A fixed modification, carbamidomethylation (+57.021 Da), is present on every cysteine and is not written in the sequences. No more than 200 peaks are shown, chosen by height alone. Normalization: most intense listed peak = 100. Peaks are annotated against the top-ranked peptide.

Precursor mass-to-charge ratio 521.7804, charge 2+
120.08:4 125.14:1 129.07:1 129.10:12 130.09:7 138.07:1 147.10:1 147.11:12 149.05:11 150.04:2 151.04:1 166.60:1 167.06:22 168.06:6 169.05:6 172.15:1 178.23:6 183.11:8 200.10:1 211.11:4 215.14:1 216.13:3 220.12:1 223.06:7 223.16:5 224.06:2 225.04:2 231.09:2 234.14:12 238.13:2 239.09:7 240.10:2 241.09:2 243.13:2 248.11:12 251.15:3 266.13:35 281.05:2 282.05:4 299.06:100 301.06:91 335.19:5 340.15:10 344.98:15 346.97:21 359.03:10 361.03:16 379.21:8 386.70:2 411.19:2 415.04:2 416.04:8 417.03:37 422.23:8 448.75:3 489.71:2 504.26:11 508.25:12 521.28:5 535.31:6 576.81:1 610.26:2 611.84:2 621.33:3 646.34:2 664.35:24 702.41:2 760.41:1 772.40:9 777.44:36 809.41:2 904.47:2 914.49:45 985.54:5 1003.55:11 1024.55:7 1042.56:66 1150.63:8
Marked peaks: 129.07 b2, 129.10 y1-H2O, 130.09 y1-NH3, 147.11 y1, 216.13 y2-H2O, 234.14 y2, 238.13 a3, 248.11 b3-H2O, 266.13 b3, 335.19 y3, 379.21 b4, 422.23 y4, 448.75 y8-H2O^2, 508.25 b5, 535.31 y5, 621.33 b6, 646.34 y6-H2O, 664.35 y6, 760.41 y7-NH3, 777.44 y7, 809.41 b8, 914.49 y8, 985.54 y9
Peptide: GAHIEISTSK
Confidence: very high
Elemental formula: C44H75N13O16; Theoretical neutral mass: 1041.5455 Da; Mass error: +0.7 ppm; Explained intensity: 31%; Observed mass: 1041.546 Da; Specificity: one end was not made by the enzyme; Residues the ladder does not order: none

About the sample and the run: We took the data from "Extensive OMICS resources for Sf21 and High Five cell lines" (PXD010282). Species in the dataset: Spodoptera frugiperda and Trichoplusia ni. Sample details: strain: High Five; material: cells; extract: tryptic peptides, high pH reversed-phase prefractionated; method: MaxQuant Andromeda peak list, HCD FTMS. Protease used: trypsin. These are deconvoluted peaks, so an ion of higher charge, the precursor included, can appear at its 1+ m/z.